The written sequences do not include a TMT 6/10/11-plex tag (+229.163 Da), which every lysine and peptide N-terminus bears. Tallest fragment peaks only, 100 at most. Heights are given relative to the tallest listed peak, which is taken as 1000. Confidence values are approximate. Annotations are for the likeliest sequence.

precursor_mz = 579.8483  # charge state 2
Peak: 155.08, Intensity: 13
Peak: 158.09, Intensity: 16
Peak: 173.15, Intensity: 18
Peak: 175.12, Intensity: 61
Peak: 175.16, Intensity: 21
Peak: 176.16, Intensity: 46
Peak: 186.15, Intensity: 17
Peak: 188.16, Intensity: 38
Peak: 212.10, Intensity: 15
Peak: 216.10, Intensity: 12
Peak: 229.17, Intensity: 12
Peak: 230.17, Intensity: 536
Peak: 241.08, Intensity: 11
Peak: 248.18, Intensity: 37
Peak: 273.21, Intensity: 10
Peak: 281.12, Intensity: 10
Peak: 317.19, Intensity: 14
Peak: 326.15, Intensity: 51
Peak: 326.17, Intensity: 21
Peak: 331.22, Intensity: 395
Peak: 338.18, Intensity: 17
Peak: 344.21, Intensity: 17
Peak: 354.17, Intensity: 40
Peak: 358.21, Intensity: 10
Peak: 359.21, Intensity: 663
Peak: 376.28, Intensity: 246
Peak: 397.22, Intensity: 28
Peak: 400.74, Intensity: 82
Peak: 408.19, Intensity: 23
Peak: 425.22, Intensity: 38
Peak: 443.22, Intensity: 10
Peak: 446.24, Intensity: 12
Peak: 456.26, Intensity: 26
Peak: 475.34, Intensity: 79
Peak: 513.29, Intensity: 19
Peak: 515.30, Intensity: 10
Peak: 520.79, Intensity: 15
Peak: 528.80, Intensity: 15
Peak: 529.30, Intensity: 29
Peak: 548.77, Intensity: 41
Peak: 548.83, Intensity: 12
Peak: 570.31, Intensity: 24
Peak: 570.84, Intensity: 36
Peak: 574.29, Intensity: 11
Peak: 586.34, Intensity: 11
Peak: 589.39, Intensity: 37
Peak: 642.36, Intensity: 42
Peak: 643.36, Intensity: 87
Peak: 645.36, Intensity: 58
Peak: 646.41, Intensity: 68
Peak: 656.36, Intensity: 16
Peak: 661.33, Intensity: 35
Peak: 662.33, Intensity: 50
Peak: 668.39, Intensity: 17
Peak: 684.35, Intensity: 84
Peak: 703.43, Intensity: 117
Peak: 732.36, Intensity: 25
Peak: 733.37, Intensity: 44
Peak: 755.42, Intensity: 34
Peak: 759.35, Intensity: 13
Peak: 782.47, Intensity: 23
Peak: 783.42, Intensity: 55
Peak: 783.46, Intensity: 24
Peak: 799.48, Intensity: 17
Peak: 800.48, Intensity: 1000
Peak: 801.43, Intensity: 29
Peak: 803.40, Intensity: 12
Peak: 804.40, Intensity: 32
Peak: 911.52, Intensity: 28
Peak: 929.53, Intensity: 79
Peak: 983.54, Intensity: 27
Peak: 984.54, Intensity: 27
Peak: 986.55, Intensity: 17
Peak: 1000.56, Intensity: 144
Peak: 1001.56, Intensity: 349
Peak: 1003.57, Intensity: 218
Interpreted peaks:
mz,ion
376.28,y1 +K
475.34,y2 +V
589.39,y3 +N
646.41,y4 +G
703.43,y5 +G
800.48,y6 +P
400.74,y6^2
359.21,b1 +E
456.26,b2 +P
513.29,b3 +G
570.31,b4 +G
684.35,b5 +N
783.42,b6 +V
783.46,y6-NH3
331.22,a1
656.36,a5
755.42,a6
570.84,precursor-H2O^2
155.08,internal PG
212.10,internal PGG
326.15,internal PGGN
425.22,internal PGGNV
230.17,tag ion
Sequence: EPGGNVK
Chance of being right: 99%
PTMs: only the fixed ones; Theoretical neutral mass: 1157.6810 Da; Precursor mass error: +0.9 ppm; Matched intensity: 64%; Bond coverage: 6 of 6; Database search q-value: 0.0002; Source protein: RE18634p (Nrx, Q6NN26); Species: Drosophila melanogaster

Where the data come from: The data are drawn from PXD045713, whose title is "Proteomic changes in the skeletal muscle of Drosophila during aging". Source organism: Drosophila melanogaster. Sample conditions: run type: fraction series; strain: w1118; material: thorax (skeletal muscle), male; mixed conditions: age 1 week and 8 weeks; fraction: 9. Digested with trypsin. Spectra were recorded on Orbitrap Fusion using HCD fragmentation.